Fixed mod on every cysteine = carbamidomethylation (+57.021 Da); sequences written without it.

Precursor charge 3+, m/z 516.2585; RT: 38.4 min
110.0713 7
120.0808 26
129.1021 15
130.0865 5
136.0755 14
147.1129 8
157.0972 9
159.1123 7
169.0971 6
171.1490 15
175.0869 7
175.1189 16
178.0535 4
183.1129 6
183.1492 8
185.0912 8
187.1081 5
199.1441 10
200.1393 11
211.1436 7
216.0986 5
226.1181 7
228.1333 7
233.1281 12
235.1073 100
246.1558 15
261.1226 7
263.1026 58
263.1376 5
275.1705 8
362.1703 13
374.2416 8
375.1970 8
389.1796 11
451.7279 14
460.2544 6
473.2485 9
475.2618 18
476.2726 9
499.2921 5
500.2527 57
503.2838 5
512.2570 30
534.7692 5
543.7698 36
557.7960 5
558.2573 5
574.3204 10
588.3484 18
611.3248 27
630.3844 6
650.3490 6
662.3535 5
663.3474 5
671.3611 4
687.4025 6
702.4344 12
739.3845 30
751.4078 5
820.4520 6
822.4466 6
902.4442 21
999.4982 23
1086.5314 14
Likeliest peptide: DFVVSPYQVHEAR, 0.99
Elemental formula: C70H103N19O21; Theoretical neutral mass: 1545.7576 Da; Mass error: -2.5 ppm; Cleavages seen: 11 of 12; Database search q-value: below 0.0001; Taxon: Amycolatopsis mediterranei; Precursor neutral mass: 1545.754 Da
Labelled peaks:
175.1189  y1
246.1558  y2
375.1970  y3
512.2570  y4
611.3248  y5
739.3845  y6
902.4442  y7
451.7279  y7++
999.4982  y8
500.2527  y8++
1086.5314  y9
543.7698  y9++
263.1026  b2
362.1703  b3
534.7692  y9-H2O++
235.1073  a2
157.0972  int. SP-CO
159.1123  int. VS-CO
169.0971  int. VS-H2O
171.1490  int. VV-CO
185.0912  int. SP
187.1081  int. VS
199.1441  int. VV
200.1393  int. QV-CO
228.1333  int. QV
233.1281  int. PY-CO
261.1226  int. PY
389.1796  int. PYQ
110.0713  H immonium
120.0808  F immonium
136.0755  Y immonium

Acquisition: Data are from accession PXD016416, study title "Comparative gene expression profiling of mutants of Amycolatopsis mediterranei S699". In terms of species, the sample is from Amycolatopsis mediterranei S699. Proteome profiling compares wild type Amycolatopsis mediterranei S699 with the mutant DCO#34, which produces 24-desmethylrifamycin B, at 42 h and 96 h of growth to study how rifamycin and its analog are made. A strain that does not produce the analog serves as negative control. Experimental condition: material: cells. Enzymatic digestion was performed using trypsin. Source instrument: Q Exactive.